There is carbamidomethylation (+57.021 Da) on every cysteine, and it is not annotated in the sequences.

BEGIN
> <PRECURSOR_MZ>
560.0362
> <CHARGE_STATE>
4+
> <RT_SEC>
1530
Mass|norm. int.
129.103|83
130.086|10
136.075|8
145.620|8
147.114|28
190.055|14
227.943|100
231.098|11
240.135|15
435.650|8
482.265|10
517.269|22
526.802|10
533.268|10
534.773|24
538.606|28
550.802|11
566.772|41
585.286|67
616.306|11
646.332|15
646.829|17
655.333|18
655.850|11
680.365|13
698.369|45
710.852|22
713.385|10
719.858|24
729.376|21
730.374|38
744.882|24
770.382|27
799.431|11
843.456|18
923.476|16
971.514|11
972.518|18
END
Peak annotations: 129.103 = y1-H2O | 130.086 = y1-NH3 | 136.075 = Y immonium | 147.114 = y1 | 585.286 = b5 | 646.332 = y10-H2O^2+ | 646.829 = y10-NH3^2+ | 655.333 = y10^2+ | 680.365 = b6-H2O | 698.369 = b6 | 710.852 = y11-H2O^2+ | 719.858 = y11^2+ | 770.382 = y12^2+ | 799.431 = b7 | 923.476 = y7
Putative peptide: KPETELTEEEKYDQELKK, probability 0.90
PTMs: none
Monoisotopic mass: 2236.1111 Da
Error: +2.1 ppm
Share of listed intensity explained: 46%
Backbone bonds with an ion: 6 of 17
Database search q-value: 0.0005
Organism: Heterocephalus glaber
Measured neutral mass: 2236.116 Da

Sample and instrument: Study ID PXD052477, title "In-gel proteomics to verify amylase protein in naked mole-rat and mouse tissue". Species listed for the study: Mus musculus and Heterocephalus glaber. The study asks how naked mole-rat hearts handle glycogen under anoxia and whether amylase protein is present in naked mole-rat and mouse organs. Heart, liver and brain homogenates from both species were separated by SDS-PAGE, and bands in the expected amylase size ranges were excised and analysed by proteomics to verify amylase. Tissue homogenized in RIPA, SDS-PAGE, gel bands (22-65 kDa) excised, reduced, alkylated, trypsin digested, StageTip cleanup; nanoLC C18 on Orbitrap Exploris 480 with FAIMS (-40/-60 V), DDA top 12. Recorded for this sample: extract: in-gel tryptic digest. Enzyme used for proteolysis: trypsin. Setup: Orbitrap Exploris 480, HCD.